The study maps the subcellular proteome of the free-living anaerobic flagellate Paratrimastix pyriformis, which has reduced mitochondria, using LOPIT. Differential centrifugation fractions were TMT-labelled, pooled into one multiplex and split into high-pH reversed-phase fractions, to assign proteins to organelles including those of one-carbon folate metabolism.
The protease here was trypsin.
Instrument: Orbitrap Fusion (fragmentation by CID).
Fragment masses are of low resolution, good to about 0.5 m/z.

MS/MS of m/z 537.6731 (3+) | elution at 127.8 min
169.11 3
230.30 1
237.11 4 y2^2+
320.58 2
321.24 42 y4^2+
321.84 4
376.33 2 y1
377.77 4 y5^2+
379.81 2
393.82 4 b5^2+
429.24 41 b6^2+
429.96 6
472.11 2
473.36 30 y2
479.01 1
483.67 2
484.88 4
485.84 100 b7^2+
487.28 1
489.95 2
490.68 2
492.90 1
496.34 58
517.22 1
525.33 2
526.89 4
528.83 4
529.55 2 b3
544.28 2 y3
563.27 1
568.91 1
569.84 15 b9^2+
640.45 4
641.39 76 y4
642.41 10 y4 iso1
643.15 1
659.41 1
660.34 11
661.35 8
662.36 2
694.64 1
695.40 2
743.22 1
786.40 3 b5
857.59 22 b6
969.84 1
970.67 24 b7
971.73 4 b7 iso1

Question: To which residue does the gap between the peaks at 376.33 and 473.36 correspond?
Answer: The spacing of 97.03 matches proline (P), whose residue mass is 97.05.

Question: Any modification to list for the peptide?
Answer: Affirmative: a TMT 6/10/11-plex tag on the N-terminus and a TMT 6/10/11-plex tag on K11.

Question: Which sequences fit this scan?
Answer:
* [TMT6plex]-SLVWAALPAPK[TMT6plex] (confident, 99%)